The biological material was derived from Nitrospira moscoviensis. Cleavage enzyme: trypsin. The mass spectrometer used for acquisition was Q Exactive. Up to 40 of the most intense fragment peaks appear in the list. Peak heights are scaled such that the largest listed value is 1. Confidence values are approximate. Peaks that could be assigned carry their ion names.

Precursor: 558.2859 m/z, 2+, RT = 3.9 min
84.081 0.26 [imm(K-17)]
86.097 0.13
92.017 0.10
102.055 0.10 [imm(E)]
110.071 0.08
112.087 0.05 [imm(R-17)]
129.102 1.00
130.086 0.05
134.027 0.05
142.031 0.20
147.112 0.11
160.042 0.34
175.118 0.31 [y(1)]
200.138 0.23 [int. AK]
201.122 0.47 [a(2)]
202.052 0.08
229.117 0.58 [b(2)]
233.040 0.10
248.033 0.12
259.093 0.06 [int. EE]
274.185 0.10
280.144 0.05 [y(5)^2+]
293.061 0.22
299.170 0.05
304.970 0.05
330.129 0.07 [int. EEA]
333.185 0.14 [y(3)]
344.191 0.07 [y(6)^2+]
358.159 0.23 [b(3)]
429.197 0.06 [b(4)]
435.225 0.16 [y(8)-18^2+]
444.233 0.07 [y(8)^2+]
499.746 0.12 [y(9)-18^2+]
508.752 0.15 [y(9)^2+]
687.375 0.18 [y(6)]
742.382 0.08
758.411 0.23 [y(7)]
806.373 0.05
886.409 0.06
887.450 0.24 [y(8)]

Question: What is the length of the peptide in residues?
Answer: 10 amino acid residues.

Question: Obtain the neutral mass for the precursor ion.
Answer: 1114.557 Da, from (m/z − 1.00728) × 2.

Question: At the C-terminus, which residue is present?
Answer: Arginine, i.e. R.

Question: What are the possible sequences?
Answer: VEEAKPEASR
Estimated probability: 0.99

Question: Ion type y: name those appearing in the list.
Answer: y1, y3, y5, y6, y7, y8 and y9.

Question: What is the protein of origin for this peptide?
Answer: RND efflux system, membrane fusion protein (NITMOv2_0024, A0A0K2G6A9), residues 403 to 412.